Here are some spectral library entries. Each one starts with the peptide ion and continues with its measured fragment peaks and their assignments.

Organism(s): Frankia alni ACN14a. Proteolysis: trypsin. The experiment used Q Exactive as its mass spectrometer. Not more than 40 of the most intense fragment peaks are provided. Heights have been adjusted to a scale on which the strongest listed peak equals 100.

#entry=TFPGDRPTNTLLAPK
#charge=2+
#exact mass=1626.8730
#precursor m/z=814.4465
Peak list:
120.081 | 4 [imm F]; 129.102 | 18 [y1-H2O]; 130.086 | 7 [y1-NH3]; 147.113 | 21 [y1];
169.098 | 3 [int AP]; 175.119 | 3; 218.150 | 4; 221.128 | 27 [a2];
226.155 | 18 [y2-H2O]; 244.166 | 100 [y2]; 249.123 | 8 [b2]; 315.203 | 24 [y3];
355.070 | 3; 420.203 | 8; 428.290 | 4 [y4]; 462.750 | 3;
476.747 | 7; 533.289 | 5; 544.258 | 4 [b10 2+]; 553.310 | 4;
555.836 | 5 [y10 2+]; 586.810 | 3; 591.796 | 4 [b11-H2O 2+]; 600.806 | 4 [b11 2+];
681.871 | 6 [y13-NH3 2+]; 690.387 | 17 [y13 2+]; 792.442 | 3; 792.928 | 4;
805.458 | 7; 805.946 | 5; 952.485 | 5; 1065.570 | 5;
1087.521 | 4 [b10]; 1136.608 | 9; 1200.602 | 9 [b11]; 1285.692 | 9 [a12];
1313.688 | 17 [b12]; 1356.728 | 22 [a13]; 1379.762 | 7 [y13]; 1384.724 | 46 [b13]
Estimated confidence: very strong, 99%